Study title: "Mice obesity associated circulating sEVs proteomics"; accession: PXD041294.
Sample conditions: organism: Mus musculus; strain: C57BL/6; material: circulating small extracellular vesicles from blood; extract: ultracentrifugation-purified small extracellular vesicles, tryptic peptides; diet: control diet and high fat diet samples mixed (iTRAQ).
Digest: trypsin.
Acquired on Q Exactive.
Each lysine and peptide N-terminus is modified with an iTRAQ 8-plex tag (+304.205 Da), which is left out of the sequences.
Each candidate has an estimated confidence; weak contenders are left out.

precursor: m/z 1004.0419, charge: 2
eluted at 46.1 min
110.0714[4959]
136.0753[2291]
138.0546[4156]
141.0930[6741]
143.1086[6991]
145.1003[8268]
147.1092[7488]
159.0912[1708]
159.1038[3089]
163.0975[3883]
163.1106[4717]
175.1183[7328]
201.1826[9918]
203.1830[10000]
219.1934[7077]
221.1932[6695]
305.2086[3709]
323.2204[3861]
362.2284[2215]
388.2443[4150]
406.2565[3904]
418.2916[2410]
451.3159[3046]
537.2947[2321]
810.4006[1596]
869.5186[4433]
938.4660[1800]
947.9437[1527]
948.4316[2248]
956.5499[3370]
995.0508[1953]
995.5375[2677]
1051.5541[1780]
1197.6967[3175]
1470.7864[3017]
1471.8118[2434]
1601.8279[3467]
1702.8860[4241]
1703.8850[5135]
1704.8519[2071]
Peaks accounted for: y1 = 175.1183, b1 = 406.2565, b2 = 537.2947, b5 = 810.4006, y9 = 869.5186, b7 = 938.4660, y10 = 956.5499, p-18^2 = 995.0508, p-17^2 = 995.5375, b8 = 1051.5541, y13 = 1197.6967, y16 = 1470.7864, y17 = 1601.8279
Peptide: TMGSEGALSPGGVASLLR
Probability: 90%
Mods: only the fixed ones; Formula: C78[13C]7H147N24[15N]O28S; Calculated monoisotopic mass: 2006.0773 Da; Backbone bonds with an ion: 7 of 17; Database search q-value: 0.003; Peptide ends: one end was not made by the enzyme; Stretches of unproven order: G3-E5, G6-A7, P10-L17